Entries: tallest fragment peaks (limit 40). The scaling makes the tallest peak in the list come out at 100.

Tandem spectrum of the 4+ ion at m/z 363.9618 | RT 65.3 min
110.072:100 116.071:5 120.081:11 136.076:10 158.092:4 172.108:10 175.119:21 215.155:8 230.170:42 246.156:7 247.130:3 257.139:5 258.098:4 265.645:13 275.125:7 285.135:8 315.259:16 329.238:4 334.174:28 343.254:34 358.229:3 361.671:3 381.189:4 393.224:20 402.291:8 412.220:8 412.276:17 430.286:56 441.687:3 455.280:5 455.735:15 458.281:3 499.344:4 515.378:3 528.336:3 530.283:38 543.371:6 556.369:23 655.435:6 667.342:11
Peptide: (+229.16)-ISLSGVHHFAR
Est. probability: 0.99
Also possible: n/a
Molecular formula: C63[13C]4H106N19[15N]O16
Error: -1.3 ppm
Share of listed intensity explained: 84%
Bond coverage: 9 of 10
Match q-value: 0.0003
Order taken from the database: G5-V6
What each peak is: 110.07 [immonium H], 120.08 [immonium F], 158.09 [y1-NH3], 175.12 [y1], 230.17 [tag ion], 246.16 [y2], 247.13 [int. HH-CO], 257.14 [int. HF-CO], 265.65 [y4++], 275.13 [int. HH], 285.14 [int. HF], 315.26 [a1], 334.17 [y5++], 343.25 [b1], 381.19 [int. SGVH], 393.22 [y3], 402.29 [a2], 412.22 [y7++], 412.28 [b2-H2O], 430.29 [b2], 455.74 [y8++], 515.38 [a3], 530.28 [y4], 543.37 [b3], 667.34 [y5]

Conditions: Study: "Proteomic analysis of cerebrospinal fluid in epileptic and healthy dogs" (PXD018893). Sample from Canis lupus familiaris. Cerebrospinal fluid proteomes of healthy dogs, dogs with idiopathic epilepsy with or without antiepileptic medication, and dogs with seizures due to structural brain abnormalities were compared. Individual samples were TMT-labelled and multiplexed with a pooled internal standard. Experimental condition: material: cerebrospinal fluid. Proteins were subjected to digestion with trypsin. Instrument | Q Exactive Plus.